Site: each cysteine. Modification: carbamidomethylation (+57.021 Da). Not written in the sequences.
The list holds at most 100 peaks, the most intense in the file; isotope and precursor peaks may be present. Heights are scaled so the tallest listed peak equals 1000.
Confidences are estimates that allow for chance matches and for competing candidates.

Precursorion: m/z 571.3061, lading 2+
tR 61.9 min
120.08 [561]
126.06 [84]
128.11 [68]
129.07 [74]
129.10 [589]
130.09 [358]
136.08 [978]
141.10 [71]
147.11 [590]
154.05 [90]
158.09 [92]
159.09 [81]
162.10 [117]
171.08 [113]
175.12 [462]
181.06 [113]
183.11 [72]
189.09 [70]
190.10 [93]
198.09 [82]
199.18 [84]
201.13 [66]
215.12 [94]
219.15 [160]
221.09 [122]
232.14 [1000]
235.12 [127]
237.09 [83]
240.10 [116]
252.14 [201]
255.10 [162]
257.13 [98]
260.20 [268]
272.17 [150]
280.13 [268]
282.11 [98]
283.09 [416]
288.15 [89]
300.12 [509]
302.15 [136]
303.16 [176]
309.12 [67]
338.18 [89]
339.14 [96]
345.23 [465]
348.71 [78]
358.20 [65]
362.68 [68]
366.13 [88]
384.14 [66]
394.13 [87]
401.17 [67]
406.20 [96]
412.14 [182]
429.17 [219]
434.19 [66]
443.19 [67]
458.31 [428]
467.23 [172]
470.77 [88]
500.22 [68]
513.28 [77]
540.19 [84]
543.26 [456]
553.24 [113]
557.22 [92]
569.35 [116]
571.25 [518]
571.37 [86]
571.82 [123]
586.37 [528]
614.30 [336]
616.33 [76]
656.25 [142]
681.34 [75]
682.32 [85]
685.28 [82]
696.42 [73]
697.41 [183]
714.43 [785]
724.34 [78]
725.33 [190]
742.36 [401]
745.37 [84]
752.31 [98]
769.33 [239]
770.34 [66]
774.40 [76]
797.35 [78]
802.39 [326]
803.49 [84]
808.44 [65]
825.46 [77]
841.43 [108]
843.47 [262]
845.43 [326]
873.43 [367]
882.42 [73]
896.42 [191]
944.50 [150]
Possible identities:
#1 SNHADMLILK (prob. 98%)
Calculated monoisotopic mass: 1140.5961 Da
Bond coverage: 6 of 9
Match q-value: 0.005
Precursor neutral mass: 1140.598 Da
Explained peaks: 147.11 y(1) | 260.20 y(2) | 470.77 y(8)++ | 339.14 b(3) | 656.25 b(6) | 769.33 b(7) | 882.42 b(8) | 129.10 y(1)-H2O | 130.09 y(1)-NH3 | 714.43 y(6)-H2O | 752.31 b(7)-NH3 | 770.34 b(7) isotope
Probable second peptide in the scan: AARPYGEGAVQFYER [z=3] - 175.12 y(1) | 467.23 y(3) | 614.30 y(4) | 616.33 b(6) | 742.36 y(5) | 745.37 b(7) | 802.39 b(8) | 841.43 y(6) | 873.43 b(9)

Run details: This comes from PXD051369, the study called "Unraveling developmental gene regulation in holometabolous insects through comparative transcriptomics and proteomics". Species: Bombyx mori. Conditions of this sample: material: whole animal; time: egg, freshly laid (white); stage: egg. Digest: trypsin. Mass spectrometer Orbitrap Exploris 480, fragmentation HCD.